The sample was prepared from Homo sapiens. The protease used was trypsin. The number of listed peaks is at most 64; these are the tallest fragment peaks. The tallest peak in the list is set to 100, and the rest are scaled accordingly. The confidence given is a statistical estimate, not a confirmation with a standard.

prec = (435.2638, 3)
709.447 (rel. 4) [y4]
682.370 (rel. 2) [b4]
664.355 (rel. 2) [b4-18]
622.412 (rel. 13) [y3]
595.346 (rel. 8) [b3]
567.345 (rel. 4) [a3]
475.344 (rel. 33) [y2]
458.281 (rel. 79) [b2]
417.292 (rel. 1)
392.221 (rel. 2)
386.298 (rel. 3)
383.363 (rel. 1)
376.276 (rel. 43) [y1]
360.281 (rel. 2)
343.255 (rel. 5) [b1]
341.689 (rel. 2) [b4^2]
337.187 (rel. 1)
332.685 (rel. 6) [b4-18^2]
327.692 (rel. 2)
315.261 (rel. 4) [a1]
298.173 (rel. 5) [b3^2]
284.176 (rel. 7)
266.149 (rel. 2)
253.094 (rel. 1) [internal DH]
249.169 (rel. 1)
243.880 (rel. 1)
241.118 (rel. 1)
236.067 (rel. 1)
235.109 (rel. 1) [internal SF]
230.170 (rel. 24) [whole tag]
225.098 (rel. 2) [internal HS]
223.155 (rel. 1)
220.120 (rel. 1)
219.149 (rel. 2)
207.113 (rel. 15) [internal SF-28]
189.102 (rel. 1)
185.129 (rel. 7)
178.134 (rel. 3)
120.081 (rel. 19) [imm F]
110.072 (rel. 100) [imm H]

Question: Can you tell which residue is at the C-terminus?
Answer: It is lysine (K).

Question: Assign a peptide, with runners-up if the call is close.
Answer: (tmt)-LDHSFVK(tmt)
Estimated confidence: 0.99

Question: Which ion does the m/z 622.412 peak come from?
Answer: The peak at m/z 622.412 is assigned to y3, which represents the last 3 residues (FVK), charge 1+.

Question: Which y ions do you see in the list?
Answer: y1, y2, y3 and y4.

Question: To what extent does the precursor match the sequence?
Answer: Compared with the calculated m/z (435.2640), the error amounts to -0.5 ppm.